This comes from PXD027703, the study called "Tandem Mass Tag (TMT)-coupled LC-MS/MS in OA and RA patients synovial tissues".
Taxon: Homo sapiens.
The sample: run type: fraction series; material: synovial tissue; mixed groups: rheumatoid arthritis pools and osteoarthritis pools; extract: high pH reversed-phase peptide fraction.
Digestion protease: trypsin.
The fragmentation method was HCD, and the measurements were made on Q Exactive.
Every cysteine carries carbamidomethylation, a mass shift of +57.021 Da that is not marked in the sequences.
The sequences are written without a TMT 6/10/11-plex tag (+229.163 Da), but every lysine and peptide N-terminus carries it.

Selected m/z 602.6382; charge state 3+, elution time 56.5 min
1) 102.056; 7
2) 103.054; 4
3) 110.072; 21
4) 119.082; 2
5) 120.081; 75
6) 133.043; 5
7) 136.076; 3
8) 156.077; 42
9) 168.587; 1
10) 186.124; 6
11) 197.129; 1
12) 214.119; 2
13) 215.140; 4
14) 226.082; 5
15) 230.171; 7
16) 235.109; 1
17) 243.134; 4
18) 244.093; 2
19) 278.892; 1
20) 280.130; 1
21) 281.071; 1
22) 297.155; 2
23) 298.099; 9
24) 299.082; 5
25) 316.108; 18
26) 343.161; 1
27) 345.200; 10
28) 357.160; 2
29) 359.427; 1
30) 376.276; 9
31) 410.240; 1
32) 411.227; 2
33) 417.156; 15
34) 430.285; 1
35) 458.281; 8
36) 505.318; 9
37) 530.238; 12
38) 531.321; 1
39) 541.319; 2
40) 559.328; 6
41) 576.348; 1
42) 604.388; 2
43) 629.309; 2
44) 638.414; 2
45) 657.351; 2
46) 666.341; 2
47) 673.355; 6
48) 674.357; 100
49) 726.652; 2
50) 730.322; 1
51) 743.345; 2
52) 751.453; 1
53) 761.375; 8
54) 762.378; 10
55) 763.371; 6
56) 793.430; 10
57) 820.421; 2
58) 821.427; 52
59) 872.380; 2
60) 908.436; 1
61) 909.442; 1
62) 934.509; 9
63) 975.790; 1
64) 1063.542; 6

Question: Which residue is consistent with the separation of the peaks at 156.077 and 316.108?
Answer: A residue mass of 160.031, that of cysteine (C) with carbamidomethylation, matches the observed gap of 160.031.

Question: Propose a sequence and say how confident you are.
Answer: DLTDFLENVLTCH
Est. probability: 99%

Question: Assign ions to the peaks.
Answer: 674.357 b4, 120.081 imm F, 821.427 b5, 156.077 y1, 110.072 imm H, 316.108 y2, 417.156 y3, 530.238 y4, 793.430 a5, 345.200 b1, 298.099 y2-H2O, 934.509 b6, 458.281 b2, 102.056 imm E, 230.171 intact tag, 186.124 int NV-CO, 559.328 b3, 1063.542 b7, 226.082 int EN-H2O, 133.043 imm C(cam), 243.134 int LE, 215.140 int LT, 214.119 int NV, 541.319 b3-H2O, 743.345 y6, 244.093 int EN, 629.309 y5, 430.285 a2, 343.161 int ENV, 197.129 int LT-H2O

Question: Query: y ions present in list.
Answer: y1, y2, y3, y4, y5 and y6.

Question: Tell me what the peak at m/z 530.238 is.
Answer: m/z 530.238: y4, the last 4 residues (LTCH), charge 1+.

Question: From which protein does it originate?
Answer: Collagen alpha-3(VI) chain (COL6A3, P12111), residues 2573 to 2585.

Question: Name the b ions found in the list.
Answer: b1, b2, b3, b4, b5, b6 and b7.